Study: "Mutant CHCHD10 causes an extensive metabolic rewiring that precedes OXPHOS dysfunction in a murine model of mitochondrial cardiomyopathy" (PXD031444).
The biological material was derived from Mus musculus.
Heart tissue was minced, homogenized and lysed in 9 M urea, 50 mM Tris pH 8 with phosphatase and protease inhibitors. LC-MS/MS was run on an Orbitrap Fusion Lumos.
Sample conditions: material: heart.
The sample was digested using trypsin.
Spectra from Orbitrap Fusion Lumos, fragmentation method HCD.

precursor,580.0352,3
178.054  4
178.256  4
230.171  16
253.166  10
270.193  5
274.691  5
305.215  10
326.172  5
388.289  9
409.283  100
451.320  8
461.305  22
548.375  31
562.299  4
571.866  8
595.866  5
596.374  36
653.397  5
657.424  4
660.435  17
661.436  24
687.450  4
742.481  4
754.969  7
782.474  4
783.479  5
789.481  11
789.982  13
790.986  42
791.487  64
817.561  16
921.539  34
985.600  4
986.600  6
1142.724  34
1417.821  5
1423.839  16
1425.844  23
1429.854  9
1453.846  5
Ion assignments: 451.320 [y1+ +K[TMTpro]], 548.375 [y2+ +P], 274.691 [y2++], 817.561 [y4+ +LR], 409.283 [y4++], 1142.724 [y7+ +PLD], 571.866 [y7++], 596.374 [b2+ +YK[TMTpro]], 921.539 [b5+ +PLD], 595.866 [b7++ +LR], 687.450 [y3-NH3+], 789.481 [b4-NH3+], 270.193 [LR internal], 326.172 [PLD internal], 305.215 [intact tag]
Likeliest peptide: YK[TMTpro]PLDLRPK[TMTpro] - 95%
PTMs: a TMTpro tag on K2 and a TMTpro tag on K9; Molecular formula: C69[13C]14H138N16[15N]4O19; Theoretical neutral mass: 1737.0798 Da; Precursor mass error: +2.3 ppm; Explained intensity: 49%; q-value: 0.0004; Protein: Large ribosomal subunit protein uL29 (Rpl35, Q6ZWV7); Protein's organism: Mus musculus; Precursor neutral mass: 1737.084 Da; Order not fixed by the main ion series: Y1-K2, P3-D5, L6-R7